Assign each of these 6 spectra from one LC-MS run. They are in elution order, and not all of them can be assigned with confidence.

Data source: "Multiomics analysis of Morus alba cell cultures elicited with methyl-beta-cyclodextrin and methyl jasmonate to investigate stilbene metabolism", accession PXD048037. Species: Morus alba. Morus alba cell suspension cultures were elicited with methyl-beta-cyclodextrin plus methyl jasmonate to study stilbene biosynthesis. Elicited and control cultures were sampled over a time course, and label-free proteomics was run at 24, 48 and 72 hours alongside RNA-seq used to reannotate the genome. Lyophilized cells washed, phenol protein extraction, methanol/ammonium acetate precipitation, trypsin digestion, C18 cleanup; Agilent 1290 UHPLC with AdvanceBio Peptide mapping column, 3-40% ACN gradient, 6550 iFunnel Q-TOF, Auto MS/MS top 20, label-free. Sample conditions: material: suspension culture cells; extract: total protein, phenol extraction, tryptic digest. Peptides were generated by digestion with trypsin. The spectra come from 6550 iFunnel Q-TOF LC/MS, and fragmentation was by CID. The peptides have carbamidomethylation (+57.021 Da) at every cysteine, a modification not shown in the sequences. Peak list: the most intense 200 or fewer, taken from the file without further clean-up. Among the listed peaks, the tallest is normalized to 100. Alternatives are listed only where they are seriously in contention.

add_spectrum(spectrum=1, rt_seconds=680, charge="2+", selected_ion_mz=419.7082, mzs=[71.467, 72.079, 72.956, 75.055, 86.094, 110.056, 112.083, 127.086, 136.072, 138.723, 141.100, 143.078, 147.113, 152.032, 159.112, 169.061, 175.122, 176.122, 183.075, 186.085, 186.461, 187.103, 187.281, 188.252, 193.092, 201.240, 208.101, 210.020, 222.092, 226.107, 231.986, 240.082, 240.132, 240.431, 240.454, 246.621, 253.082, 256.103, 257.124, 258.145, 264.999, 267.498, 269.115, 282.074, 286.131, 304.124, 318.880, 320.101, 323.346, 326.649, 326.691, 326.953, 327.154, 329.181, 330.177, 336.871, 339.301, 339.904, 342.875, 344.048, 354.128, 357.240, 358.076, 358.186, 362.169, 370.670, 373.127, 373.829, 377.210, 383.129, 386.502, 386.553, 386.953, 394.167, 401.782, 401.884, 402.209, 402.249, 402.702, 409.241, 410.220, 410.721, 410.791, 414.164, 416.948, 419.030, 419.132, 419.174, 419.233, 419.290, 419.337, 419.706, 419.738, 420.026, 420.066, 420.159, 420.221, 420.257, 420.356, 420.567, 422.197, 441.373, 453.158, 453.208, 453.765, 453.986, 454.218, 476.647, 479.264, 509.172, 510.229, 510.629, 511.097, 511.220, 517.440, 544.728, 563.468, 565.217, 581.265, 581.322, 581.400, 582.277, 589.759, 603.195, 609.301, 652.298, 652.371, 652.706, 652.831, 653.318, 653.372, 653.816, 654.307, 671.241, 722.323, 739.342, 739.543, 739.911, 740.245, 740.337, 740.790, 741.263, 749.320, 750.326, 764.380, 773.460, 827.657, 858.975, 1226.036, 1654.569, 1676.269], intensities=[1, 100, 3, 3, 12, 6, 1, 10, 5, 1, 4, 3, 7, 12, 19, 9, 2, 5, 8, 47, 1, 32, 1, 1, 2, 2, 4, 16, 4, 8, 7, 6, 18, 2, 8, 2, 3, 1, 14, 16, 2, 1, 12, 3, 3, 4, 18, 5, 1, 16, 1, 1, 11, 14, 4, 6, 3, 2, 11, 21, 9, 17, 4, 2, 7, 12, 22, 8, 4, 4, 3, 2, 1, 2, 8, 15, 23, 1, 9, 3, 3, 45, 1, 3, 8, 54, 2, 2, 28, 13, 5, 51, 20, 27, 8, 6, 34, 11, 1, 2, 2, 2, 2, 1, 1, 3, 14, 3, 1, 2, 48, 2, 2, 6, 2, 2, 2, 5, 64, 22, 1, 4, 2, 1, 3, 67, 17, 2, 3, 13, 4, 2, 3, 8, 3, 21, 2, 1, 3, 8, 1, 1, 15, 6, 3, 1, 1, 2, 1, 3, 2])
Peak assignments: imm V at 72.08, y6 at 652.30, y5 at 581.27, precursor^2 at 419.71, y4 at 510.23, y7 at 739.34, a2 at 159.11, b3-18 at 240.13, b3 at 258.15, y6^2 at 326.65, b4 at 329.18, y6^2+i at 327.15, y1 at 175.12, y3 at 453.21
Peptide call: VSAAGYDR, 0.98
Mods: none
Precursor mass error: +4.5 ppm
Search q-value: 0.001

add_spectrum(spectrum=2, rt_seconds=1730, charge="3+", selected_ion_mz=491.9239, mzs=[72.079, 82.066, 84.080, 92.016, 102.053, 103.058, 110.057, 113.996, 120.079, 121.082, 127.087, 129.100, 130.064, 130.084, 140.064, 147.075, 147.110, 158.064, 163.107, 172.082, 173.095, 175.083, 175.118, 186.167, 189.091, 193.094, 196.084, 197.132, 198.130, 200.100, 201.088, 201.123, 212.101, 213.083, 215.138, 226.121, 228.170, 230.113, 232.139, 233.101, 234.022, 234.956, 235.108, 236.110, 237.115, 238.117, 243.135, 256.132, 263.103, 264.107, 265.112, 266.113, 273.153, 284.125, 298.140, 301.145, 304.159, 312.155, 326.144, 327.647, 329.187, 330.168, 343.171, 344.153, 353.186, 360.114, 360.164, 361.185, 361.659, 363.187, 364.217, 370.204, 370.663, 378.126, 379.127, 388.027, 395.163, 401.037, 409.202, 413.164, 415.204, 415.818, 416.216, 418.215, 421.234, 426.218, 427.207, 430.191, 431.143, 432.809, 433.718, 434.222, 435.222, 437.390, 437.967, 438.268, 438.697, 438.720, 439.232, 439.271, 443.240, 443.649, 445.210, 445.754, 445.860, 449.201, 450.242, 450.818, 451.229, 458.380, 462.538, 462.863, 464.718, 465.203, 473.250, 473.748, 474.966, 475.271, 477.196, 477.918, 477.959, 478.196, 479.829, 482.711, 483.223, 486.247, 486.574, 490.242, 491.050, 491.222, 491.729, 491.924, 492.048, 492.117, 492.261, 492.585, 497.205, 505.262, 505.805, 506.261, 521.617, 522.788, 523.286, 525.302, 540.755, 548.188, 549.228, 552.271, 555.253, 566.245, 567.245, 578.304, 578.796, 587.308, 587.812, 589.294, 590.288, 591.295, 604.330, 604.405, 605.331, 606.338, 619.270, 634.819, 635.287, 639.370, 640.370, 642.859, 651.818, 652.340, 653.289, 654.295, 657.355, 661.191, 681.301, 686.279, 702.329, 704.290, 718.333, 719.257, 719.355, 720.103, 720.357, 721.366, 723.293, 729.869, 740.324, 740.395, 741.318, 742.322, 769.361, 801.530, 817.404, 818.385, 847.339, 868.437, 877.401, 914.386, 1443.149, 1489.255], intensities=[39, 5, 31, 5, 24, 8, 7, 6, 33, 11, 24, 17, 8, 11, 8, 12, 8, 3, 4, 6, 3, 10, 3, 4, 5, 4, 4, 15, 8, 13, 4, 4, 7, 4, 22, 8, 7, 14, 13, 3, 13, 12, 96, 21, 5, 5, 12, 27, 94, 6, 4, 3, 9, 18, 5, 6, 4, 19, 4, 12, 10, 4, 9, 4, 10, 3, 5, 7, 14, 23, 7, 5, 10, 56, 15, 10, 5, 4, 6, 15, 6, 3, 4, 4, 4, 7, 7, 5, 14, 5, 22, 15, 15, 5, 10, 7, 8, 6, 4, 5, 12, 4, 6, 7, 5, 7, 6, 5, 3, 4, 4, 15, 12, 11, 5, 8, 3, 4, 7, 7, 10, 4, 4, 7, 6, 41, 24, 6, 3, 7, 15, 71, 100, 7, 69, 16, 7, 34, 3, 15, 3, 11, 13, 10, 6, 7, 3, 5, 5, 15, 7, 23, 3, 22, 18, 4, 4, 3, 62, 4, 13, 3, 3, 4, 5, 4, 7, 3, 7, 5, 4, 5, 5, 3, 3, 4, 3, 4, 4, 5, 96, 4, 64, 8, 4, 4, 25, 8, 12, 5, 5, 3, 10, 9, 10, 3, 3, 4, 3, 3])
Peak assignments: precursor^3 at 491.92, precursor^3+i at 492.26, precursor-17^3 at 486.25, imm V at 72.08, imm K-17 at 84.08, b4-18^2 at 256.13, y10-18^2 at 578.30, y10^2 at 587.31, b2-17 at 284.13, y10^2+i at 587.81, b3-17 at 413.16, y9^2+i at 523.29, y2 at 232.14, b7^2 at 443.24, y9^2 at 522.79, b5^2 at 329.19, y7 at 817.40, a2 at 273.15, y3-18 at 343.17, y3 at 361.19, y11^2 at 651.82, y7^2 at 409.20, b2 at 301.15, y8^2 at 473.25, b3 at 430.19, b6-17^2 at 370.20, b5 at 657.36, y6 at 718.33, y5 at 589.29, y3-17 at 344.15, y1 at 175.12, y10-17^2 at 578.80, b7-17 at 868.44
Peptide call: K(+43.01)EEVKVEVEEGR, 0.85
Mods: carbamylation on K1
Precursor mass error: +1.9 ppm

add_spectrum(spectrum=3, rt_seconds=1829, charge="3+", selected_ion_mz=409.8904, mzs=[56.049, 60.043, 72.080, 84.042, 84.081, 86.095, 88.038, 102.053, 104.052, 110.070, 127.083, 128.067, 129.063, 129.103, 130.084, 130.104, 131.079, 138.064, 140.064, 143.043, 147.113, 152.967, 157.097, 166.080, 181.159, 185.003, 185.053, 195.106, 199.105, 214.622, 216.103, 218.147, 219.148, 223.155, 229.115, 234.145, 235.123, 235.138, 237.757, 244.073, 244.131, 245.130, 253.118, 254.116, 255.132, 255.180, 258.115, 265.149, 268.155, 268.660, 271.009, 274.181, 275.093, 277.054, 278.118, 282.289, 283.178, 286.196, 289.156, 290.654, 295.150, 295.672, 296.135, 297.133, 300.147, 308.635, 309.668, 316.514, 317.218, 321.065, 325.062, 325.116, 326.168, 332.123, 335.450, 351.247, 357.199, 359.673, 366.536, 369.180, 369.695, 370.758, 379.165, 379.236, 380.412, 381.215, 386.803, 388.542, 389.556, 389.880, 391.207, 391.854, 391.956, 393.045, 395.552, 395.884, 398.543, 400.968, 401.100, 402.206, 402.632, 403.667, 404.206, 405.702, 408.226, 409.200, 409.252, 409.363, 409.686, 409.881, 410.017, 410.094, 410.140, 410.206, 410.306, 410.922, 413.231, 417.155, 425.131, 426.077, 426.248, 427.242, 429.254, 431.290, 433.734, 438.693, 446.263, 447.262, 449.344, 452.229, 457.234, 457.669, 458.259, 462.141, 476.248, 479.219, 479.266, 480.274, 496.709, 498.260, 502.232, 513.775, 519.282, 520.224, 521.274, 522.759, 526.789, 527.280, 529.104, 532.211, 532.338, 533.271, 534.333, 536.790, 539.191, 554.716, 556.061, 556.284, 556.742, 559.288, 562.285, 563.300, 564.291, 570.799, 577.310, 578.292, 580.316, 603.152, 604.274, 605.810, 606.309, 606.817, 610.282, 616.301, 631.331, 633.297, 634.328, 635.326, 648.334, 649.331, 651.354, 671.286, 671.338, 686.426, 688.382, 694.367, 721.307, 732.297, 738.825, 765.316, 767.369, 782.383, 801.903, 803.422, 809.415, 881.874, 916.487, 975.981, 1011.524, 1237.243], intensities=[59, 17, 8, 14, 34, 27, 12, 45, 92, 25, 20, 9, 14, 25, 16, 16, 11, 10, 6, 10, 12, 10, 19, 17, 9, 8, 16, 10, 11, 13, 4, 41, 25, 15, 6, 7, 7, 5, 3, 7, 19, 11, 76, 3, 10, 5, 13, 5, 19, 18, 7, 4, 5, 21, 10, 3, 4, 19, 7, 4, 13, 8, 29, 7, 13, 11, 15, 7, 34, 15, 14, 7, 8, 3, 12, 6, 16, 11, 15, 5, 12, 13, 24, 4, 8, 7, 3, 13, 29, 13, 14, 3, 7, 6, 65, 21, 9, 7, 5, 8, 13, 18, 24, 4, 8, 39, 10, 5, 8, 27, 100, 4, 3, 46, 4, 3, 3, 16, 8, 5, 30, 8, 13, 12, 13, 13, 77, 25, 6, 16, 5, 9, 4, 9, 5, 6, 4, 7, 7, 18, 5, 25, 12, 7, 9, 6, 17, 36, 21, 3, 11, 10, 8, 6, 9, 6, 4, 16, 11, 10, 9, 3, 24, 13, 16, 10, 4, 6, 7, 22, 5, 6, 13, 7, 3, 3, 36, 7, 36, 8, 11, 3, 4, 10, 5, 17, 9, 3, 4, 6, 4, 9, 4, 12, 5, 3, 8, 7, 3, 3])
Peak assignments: imm M at 104.05, y4 at 446.26, imm E at 102.05, y2 at 218.15, y6 at 648.33, b6-17 at 634.33, y3 at 317.22, imm K-17 at 84.08, b3 at 296.14, imm L/I at 86.10, imm H at 110.07, y4+i at 447.26, y1-18 at 129.10, precursor-17^3 at 404.21, a1 at 60.04, y9-17^2 at 526.79, y1-17 at 130.08, y5 at 577.31, y9^3 at 357.20, b4-18 at 391.21, y1 at 147.11, b6 at 651.35, a2 at 131.08, y5-18 at 559.29, b7 at 782.38, y6+i at 649.33, imm V at 72.08, b6-17+i at 635.33, y5^2 at 289.16, y8-17^2 at 458.26, b5 at 580.32, b5-17 at 563.30
Peptide call: SAHIK(+43.01)AMEVAK, 0.90
Mods: carbamylation on K5
Precursor mass error: +4.3 ppm

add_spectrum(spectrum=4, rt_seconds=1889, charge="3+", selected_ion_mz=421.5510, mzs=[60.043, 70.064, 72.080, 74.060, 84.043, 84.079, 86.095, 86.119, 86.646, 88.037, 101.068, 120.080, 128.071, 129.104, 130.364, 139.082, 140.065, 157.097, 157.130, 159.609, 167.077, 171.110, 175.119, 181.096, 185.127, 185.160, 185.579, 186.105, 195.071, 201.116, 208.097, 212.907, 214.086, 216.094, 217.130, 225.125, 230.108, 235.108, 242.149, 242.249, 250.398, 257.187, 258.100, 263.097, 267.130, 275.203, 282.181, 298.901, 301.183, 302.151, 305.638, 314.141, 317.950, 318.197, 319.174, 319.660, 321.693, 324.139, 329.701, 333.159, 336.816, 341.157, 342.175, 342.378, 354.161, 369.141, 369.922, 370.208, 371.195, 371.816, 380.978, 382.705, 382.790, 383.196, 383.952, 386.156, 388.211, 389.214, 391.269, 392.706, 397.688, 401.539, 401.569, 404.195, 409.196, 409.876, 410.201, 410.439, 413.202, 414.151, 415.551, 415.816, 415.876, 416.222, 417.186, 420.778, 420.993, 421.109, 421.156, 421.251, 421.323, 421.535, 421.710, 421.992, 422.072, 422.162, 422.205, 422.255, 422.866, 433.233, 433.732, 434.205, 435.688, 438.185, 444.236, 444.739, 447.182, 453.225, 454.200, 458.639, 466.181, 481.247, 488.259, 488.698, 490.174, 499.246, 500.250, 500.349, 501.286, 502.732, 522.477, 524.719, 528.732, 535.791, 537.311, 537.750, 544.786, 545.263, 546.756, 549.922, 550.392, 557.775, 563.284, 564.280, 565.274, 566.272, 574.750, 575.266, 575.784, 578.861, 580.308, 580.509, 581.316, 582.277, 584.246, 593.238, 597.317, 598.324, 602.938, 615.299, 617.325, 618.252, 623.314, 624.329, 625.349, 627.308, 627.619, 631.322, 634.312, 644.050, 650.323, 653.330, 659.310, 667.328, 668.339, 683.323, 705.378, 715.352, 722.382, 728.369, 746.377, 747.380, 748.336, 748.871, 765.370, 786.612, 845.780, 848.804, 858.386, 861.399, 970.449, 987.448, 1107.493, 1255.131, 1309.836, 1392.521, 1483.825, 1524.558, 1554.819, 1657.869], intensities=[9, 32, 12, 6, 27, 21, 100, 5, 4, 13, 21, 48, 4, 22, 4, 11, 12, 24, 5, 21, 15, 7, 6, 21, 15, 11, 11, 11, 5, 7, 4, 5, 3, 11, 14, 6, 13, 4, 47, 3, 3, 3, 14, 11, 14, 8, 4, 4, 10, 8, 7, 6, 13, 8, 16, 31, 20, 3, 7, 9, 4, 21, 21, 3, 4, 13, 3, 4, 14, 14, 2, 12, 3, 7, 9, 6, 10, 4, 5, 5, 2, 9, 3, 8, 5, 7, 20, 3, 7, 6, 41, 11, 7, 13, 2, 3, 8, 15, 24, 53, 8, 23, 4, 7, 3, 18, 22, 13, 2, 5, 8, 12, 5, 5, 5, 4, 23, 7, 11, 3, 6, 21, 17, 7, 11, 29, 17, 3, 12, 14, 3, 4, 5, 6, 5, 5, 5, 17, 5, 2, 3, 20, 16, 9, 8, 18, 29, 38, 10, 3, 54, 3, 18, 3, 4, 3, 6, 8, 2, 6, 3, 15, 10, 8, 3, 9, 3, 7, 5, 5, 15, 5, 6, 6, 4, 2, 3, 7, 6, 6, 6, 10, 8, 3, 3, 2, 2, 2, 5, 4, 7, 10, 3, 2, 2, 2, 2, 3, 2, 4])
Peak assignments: imm L/I at 86.10, y4 at 580.31, imm F at 120.08, b2 at 242.15, precursor-18^3 at 415.55, imm P at 70.06, b4 at 499.25, y2^2 at 159.61, b4-18 at 481.25, y9-18^2 at 566.27, y4+i at 581.32, b4+i at 500.25, y4-17 at 563.28, y5-17 at 650.32, b3 at 371.20, y8-17^2 at 502.73, y3-17 at 416.22, y6^2 at 382.71, y2-17 at 301.18, y6-17 at 747.38, imm S at 60.04, precursor-17^3 at 415.88, b2-17 at 225.13, y6-18 at 746.38, y5 at 667.33, y3 at 433.23, b3-17 at 354.16, b6 at 683.32
Peptide call: LQEQPSFDKK(+43.01), 0.60 or LQEQPSFDK(+43.01)K, 0.30
The peaks do not settle the modification site.

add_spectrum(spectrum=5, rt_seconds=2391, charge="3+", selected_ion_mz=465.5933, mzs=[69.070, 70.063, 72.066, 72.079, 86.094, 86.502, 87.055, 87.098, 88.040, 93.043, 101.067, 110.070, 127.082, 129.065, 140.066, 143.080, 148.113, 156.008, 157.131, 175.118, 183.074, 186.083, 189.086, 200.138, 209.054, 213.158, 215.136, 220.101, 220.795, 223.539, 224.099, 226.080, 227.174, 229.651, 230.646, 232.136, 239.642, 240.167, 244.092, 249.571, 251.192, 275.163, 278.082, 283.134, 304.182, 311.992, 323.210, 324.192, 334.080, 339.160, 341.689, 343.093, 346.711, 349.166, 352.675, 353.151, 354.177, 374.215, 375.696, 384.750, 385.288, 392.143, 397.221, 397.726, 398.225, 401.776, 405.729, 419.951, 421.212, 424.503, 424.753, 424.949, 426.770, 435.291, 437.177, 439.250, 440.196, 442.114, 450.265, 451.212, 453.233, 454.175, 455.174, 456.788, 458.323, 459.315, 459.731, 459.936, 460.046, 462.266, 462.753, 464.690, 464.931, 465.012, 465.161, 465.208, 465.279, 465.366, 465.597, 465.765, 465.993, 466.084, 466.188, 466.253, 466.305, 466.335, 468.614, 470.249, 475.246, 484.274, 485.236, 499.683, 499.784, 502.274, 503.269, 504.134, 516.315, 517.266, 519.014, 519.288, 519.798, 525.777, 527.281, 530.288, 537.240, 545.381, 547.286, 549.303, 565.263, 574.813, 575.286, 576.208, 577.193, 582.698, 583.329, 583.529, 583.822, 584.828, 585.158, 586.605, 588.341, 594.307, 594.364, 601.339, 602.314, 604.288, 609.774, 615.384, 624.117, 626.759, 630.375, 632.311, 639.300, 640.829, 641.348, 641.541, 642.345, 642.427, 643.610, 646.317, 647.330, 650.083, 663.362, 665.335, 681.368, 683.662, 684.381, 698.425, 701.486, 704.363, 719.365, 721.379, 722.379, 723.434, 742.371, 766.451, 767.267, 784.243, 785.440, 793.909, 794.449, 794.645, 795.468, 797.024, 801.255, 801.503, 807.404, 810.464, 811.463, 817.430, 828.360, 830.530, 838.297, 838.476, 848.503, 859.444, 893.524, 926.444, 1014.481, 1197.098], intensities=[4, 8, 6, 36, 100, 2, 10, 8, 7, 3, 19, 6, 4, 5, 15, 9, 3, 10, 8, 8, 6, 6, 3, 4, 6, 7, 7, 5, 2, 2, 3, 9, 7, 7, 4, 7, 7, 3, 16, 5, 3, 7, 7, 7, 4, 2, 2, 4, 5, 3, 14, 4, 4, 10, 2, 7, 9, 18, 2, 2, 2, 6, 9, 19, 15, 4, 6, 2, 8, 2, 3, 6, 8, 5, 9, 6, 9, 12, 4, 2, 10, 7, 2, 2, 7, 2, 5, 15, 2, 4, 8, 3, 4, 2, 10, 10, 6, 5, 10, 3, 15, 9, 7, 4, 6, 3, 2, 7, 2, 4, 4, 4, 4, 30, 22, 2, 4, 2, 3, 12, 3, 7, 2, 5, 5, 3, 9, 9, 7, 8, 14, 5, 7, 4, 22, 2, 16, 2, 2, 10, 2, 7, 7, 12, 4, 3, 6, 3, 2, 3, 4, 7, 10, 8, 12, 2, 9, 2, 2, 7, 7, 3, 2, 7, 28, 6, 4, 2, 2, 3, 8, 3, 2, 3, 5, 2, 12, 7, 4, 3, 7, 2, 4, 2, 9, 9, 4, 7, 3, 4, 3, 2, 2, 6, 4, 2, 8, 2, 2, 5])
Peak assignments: imm L/I at 86.09, imm V at 72.08, y5 at 583.33, y7-17^2+i at 397.73, y10^2 at 583.82, y7-17^2+2i at 398.23, y9^2 at 519.29, imm N at 87.06, y7-17^2 at 397.22, imm L/I+i at 87.10, b10^2 at 574.81, y1 at 175.12, y11^2 at 640.83, y4 at 470.25, y7 at 810.46, imm H at 110.07, y7^2 at 405.73, a2 at 200.14, internal ENIQ at 485.24, y8^2 at 462.27, b3-18 at 339.16, y7+i at 811.46
Peptide call: INENIQVLHSAR at M+1, 0.75

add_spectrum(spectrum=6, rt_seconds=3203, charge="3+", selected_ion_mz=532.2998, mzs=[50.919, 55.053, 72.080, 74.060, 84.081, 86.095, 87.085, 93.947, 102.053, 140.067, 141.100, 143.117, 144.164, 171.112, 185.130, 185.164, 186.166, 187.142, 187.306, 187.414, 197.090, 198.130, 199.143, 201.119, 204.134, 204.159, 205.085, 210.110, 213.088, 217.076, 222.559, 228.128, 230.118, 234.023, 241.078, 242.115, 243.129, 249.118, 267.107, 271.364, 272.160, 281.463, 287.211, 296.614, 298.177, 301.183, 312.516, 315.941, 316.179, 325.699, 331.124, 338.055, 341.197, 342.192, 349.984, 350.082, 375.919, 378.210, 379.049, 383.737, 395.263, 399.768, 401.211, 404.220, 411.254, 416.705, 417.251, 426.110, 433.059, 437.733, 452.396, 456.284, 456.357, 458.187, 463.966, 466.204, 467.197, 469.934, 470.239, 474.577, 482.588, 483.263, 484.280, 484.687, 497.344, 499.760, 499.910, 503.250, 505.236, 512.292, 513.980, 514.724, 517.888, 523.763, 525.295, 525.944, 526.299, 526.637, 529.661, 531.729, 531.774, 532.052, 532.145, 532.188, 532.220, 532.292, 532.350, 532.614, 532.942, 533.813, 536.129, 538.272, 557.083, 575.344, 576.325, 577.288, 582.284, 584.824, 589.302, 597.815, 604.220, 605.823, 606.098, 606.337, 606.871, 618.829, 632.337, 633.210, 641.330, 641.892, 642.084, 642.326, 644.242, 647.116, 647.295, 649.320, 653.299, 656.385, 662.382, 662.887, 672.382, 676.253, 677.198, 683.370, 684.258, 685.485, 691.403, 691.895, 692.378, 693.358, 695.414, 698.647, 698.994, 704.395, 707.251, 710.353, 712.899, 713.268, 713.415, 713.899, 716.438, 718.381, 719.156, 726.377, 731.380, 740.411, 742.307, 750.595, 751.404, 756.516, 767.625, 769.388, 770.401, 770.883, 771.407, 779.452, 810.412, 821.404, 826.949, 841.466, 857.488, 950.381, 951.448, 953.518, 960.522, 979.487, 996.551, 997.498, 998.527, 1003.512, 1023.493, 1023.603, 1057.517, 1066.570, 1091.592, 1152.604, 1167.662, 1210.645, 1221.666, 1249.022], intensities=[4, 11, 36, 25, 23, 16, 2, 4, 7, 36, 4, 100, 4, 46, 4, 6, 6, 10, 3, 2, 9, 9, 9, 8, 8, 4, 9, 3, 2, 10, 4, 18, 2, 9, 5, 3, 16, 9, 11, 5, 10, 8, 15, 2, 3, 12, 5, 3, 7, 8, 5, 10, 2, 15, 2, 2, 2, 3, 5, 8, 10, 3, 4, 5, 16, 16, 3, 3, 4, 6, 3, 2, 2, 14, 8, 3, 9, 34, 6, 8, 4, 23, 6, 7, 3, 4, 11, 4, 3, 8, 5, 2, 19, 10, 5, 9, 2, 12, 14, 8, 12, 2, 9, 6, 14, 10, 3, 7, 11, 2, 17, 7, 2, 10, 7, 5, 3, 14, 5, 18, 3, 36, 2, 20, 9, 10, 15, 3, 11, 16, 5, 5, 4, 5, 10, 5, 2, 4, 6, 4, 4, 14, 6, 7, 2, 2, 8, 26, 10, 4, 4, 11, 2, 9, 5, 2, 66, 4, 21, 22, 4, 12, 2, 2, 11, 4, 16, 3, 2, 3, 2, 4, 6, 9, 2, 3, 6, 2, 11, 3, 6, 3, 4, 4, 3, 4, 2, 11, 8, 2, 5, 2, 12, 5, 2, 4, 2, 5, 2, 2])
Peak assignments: a2 at 143.12, y12^2 at 712.90, b2 at 171.11, y10^2 at 605.82, imm V at 72.08, y1^2 at 74.06, imm K-17 at 84.08, b7 at 713.42, imm L/I at 86.10, precursor-17^3 at 526.64, y5 at 641.33, b3 at 272.16, y12-17^2 at 704.40, y2 at 204.13, y4 at 470.24, y11^2 at 662.38, y10 at 1210.65, y8-17 at 979.49, y11^2+i at 662.89, y6 at 769.39, b7-18 at 695.41, y9-18 at 1091.59, y3 at 341.20
Peptide call: AVTITLNIQK(+43.01)EHGK, 0.70 or AVTITLNIQKEHGK(+43.01), 0.20
The peaks do not settle the modification site.